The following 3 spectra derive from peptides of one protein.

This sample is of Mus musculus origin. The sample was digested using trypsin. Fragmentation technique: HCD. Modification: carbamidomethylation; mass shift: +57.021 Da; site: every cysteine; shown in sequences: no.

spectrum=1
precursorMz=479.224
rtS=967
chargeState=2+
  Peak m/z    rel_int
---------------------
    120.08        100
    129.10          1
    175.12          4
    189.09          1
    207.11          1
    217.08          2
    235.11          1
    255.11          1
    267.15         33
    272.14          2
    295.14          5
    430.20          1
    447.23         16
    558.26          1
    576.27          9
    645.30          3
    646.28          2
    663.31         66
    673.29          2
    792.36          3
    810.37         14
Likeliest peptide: FFSEGTNR [very strong, 99%]
Fragment ions: 175.12 (y(1)); 447.23 (y(4)); 576.27 (y(5)); 663.31 (y(6)); 810.37 (y(7)); 295.14 (b(2)); 272.14 (y(2)-NH3); 430.20 (y(4)-NH3); 558.26 (y(5)-H2O); 645.30 (y(6)-H2O); 646.28 (y(6)-NH3); 792.36 (y(7)-H2O); 267.15 (a(2)); 189.09 (internal SE-CO); 207.11 (internal FS-CO); 217.08 (internal SE); 235.11 (internal FS); 120.08 (Imm-F)

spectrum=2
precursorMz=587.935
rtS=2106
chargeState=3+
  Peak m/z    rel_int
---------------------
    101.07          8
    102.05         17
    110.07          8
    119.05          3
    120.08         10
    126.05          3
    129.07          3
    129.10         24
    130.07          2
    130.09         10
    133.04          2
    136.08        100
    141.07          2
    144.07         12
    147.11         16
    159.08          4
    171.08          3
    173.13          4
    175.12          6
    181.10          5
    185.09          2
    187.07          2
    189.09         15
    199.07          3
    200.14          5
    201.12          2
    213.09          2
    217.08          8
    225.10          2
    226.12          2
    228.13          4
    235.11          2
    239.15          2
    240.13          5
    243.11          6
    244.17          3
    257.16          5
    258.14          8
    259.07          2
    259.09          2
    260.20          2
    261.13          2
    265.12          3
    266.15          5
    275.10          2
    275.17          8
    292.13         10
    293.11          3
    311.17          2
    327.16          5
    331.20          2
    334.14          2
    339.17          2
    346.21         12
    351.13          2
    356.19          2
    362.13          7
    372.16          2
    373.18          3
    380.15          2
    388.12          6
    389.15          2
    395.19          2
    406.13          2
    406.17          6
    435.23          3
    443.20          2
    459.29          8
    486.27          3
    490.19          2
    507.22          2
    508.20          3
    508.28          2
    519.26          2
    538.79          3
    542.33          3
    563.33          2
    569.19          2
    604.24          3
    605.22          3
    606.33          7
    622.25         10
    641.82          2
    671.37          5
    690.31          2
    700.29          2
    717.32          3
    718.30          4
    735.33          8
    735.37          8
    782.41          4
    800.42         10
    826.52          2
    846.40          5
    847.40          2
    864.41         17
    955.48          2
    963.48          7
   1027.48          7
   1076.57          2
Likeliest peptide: DTYQNLYEEM(+15.99)LAQK [strong, 90%]
Fragment ions: 147.11 (y(1)); 275.17 (y(2)); 346.21 (y(3)); 459.29 (y(4)); 606.33 (y(5)); 735.37 (y(6)); 864.41 (y(7)); 1027.48 (y(8)); 217.08 (b(2)); 380.15 (b(3)); 508.20 (b(4)); 622.25 (b(5)); 735.33 (b(6)); 129.10 (y(1)-H2O); 130.09 (y(1)-NH3); 257.16 (y(2)-H2O); 258.14 (y(2)-NH3); 542.33 (y(5)-CH4SO); 671.37 (y(6)-CH4SO); 800.42 (y(7)-CH4SO); 846.40 (y(7)-H2O); 963.48 (y(8)-CH4SO); 199.07 (b(2)-H2O); 362.13 (b(3)-H2O); 490.19 (b(4)-H2O); 604.24 (b(5)-H2O); 605.22 (b(5)-NH3); 717.32 (b(6)-H2O); 718.30 (b(6)-NH3); 189.09 (a(2)); 200.14 (internal NL-CO); 228.13 (internal NL); 243.11 (internal QN); 259.09 (internal EE); 261.13 (internal M(+15.99)L); 265.12 (internal TY); 275.10 (internal YE-H2O); 292.13 (internal YQ); 293.11 (internal YE); 356.19 (internal QNL); 388.12 (internal EEM(+15.99)-H2O); 406.13 (internal EEM(+15.99)); 406.17 (internal YQN); 507.22 (internal TYQN); 519.26 (internal YQNL); 569.19 (internal YEEM(+15.99)); 101.07 (Imm-Q); 102.05 (Imm-E); 136.08 (Imm-Y)

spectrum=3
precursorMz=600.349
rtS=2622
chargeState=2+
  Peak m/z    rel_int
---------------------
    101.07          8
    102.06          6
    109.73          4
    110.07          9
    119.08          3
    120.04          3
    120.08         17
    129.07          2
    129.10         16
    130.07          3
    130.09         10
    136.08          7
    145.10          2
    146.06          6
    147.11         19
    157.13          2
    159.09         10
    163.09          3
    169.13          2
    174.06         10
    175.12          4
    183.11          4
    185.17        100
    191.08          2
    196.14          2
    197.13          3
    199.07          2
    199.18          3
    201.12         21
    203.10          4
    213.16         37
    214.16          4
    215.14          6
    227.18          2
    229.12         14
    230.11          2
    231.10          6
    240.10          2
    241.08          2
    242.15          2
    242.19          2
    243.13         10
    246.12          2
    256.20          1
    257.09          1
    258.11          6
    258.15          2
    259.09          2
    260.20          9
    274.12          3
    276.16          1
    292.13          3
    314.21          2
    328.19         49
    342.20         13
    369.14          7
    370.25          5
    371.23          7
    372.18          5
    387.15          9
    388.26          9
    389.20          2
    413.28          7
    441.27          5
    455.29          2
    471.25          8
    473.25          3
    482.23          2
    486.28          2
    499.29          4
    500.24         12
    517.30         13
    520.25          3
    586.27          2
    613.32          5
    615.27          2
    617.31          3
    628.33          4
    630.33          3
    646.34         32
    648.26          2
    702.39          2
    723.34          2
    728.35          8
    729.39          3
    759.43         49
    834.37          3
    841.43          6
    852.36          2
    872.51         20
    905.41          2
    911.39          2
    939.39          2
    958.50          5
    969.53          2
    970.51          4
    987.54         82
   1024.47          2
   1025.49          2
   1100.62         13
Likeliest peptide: VLDIIEEQIK [very strong, 99%]
Fragment ions: 147.11 (y(1)); 260.20 (y(2)); 388.26 (y(3)); 517.30 (y(4)); 646.34 (y(5)); 759.43 (y(6)); 872.51 (y(7)); 987.54 (y(8)); 1100.62 (y(9)); 213.16 (b(2)); 328.19 (b(3)); 441.27 (b(4)); 129.10 (y(1)-H2O); 130.09 (y(1)-NH3); 242.19 (y(2)-H2O); 370.25 (y(3)-H2O); 371.23 (y(3)-NH3); 499.29 (y(4)-H2O); 628.33 (y(5)-H2O); 969.53 (y(8)-H2O); 970.51 (y(8)-NH3); 185.17 (a(2)); 413.28 (a(4)); 199.18 (internal II-CO); 201.12 (internal LD-CO); 214.16 (internal QI-CO); 215.14 (internal IE-CO); 227.18 (internal II); 229.12 (internal LD); 230.11 (internal EQ-CO); 231.10 (internal EE-CO); 240.10 (internal EQ-H2O); 241.08 (internal EE-H2O); 242.15 (internal QI); 243.13 (internal IE); 258.11 (internal EQ); 259.09 (internal EE); 342.20 (internal LDI); 369.14 (internal EEQ-H2O); 372.18 (internal IEE); 387.15 (internal EEQ); 455.29 (internal LDII); 471.25 (internal DIIE); 500.24 (internal IEEQ); 101.07 (Imm-Q); 102.06 (Imm-E)

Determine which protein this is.
Apolipoprotein B-100 (Apob, E9Q414).